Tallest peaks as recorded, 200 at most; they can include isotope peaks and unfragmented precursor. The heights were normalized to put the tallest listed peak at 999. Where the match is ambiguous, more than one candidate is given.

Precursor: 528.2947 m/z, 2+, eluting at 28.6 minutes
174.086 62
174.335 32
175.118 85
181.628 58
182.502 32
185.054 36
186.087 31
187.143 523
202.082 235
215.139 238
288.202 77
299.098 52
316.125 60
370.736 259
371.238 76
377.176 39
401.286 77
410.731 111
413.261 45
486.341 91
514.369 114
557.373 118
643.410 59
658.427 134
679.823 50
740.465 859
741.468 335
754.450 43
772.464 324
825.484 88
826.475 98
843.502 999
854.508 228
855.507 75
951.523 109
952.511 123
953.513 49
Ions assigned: 174.086 [a2]; 175.118 [y1]; 185.054 [b2-NH3]; 202.082 [b2]; 288.202 [y2]; 299.098 [b3-NH3]; 316.125 [b3]; 370.736 [y6++]; 371.238 [y6++ isotope]; 401.286 [y3]; 514.369 [y4]; 643.410 [y5]; 740.465 [y6]; 741.468 [y6 isotope]; 854.508 [y7]; 855.507 [y7 isotope]
ID: NSNPEILLR (prob. 99%)
Mods: none; Bond coverage: 7 of 8; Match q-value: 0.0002; Protein: Ribosome biogenesis protein RLP7 (RLP7, P40693); Protein positions: 13-21; Taxon: Saccharomyces cerevisiae; Neutral mass: 1054.575 Da; Cleavage: one end was not made by the enzyme; Order taken from the database: N1-S2

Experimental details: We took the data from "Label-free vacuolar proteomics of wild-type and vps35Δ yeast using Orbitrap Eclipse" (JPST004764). Sample: Saccharomyces cerevisiae. Sample details: strain: BY4741; material: isolated vacuoles; genotype: vps35 deletion; time: stationary phase. Protein digestion was performed with trypsin. How were the spectra acquired? On Orbitrap Eclipse, using HCD.